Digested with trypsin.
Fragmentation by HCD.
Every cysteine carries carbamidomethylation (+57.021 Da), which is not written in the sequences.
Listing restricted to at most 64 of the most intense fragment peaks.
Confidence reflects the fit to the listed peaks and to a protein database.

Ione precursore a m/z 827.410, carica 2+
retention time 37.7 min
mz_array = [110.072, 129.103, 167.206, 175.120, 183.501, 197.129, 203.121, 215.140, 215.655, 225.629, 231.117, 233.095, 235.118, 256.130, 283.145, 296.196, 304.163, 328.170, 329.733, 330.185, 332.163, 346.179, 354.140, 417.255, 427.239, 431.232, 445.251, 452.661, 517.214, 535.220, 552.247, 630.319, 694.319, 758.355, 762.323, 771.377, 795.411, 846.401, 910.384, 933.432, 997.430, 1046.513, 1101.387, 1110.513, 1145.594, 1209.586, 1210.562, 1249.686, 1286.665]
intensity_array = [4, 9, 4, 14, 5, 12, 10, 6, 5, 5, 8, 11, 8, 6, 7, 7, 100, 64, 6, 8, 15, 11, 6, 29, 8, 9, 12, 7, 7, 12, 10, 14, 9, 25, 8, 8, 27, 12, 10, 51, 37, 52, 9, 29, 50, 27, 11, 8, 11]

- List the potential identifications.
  {"LTMVVLSSEKM[+15.9949]DER": 0.90}

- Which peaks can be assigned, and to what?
  175.12 → y1
304.16 → y2
694.32 → y5
910.38 → y7
997.43 → y8
1110.51 → y9
1209.59 → y10
215.14 → b2
346.18 → b3
445.25 → b4
630.32 → y5-CH4SO
846.40 → y7-CH4SO
933.43 → y8-CH4SO
1046.51 → y9-CH4SO
197.13 → b2-H2O
328.17 → b3-H2O
427.24 → b4-H2O
1286.67 → b12-CH4SO
417.26 → a4
203.12 → int. MV-CO
231.12 → int. MV
233.10 → int. TM
330.19 → int. MVV
332.16 → int. TMV
431.23 → int. TMVV

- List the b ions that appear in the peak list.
  b2, b3 and b4.